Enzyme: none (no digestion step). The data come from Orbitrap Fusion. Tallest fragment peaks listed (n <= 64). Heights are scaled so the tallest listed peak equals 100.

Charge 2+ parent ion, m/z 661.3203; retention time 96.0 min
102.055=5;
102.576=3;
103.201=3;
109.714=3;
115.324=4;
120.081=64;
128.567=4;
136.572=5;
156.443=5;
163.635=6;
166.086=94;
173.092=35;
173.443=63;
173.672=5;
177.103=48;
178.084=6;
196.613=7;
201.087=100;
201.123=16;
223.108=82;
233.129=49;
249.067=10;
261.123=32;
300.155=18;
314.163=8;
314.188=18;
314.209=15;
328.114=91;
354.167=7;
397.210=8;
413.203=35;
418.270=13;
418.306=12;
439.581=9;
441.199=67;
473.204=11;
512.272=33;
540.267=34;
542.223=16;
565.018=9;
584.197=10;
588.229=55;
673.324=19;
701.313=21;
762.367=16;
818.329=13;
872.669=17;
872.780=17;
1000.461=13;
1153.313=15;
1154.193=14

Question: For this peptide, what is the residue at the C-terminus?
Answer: Phenylalanine (F).

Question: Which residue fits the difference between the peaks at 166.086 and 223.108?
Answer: The residue matching the gap of 57.022 is glycine (G), residue mass 57.021.

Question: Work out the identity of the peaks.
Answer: Imm-E 102.06, Imm-F 120.08, y1 166.09, a2 173.09, b2 201.09, y2 223.11, b3 300.16, internal PDD 328.11, b4 397.21, internal PDDL 441.20, internal PYPD 473.20, internal PDDLV 540.27, internal PYPDD 588.23, internal PYPDDL 701.31, y7 762.37, b9 1000.46

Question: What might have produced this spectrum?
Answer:
#1 AEVPYPDDLVGF, probability 99%

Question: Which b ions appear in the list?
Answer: b2, b3, b4 and b9.

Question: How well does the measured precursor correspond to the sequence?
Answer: Calculation gives m/z 661.3192, hence an error of +1.7 ppm.

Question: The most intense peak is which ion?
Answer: The m/z 201.087 peak is b2, meaning the first 2 residues (AE), charge 1+.

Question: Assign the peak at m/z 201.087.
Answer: m/z 201.087 is due to b2, that is, the first 2 residues (AE), charge 1+.